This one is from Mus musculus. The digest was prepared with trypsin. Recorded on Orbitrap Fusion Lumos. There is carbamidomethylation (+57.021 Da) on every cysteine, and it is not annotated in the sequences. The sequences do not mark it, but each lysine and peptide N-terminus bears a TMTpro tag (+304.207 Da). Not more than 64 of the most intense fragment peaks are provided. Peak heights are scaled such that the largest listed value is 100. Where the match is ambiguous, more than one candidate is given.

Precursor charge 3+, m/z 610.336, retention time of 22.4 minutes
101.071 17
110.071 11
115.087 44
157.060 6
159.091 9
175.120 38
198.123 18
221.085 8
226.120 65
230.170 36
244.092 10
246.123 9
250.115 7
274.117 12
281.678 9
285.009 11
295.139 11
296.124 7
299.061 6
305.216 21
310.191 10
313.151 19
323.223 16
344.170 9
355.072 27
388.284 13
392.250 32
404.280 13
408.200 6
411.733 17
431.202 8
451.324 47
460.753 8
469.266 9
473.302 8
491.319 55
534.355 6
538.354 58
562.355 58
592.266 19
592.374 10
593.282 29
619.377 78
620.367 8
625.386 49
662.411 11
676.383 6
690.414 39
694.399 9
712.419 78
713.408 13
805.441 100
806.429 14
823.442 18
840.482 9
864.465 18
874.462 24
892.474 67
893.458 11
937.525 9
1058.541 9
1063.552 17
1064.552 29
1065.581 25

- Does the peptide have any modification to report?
  Modifications to report: none.

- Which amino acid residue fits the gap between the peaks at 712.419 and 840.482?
  Observed difference: 128.063. Matching residue: glutamine (Q). Residue mass: 128.059.

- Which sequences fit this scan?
  SVAGADSPQSSSK, probability 0.99

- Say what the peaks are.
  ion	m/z
imm. Q	101.07
internal PQ-CO	198.12
internal PQ	226.12
internal GAD	244.09
intact tag	305.22
internal SPQ	313.15
b1	392.25
y5-H2O²⁺	411.73
y1	451.32
y6-NH3²⁺	460.75
y6²⁺	469.27
b2-H2O	473.30
b2	491.32
a3	534.36
y2	538.35
b3	562.36
b4	619.38
y3	625.39
b5	690.41
y4	712.42
b6	805.44
y5	840.48
b7-H2O	874.46
b7	892.47
y6	937.53

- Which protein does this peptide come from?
  Isoleucine--tRNA ligase, mitochondrial (Iars2, Q8BIJ6), residues 44 to 56.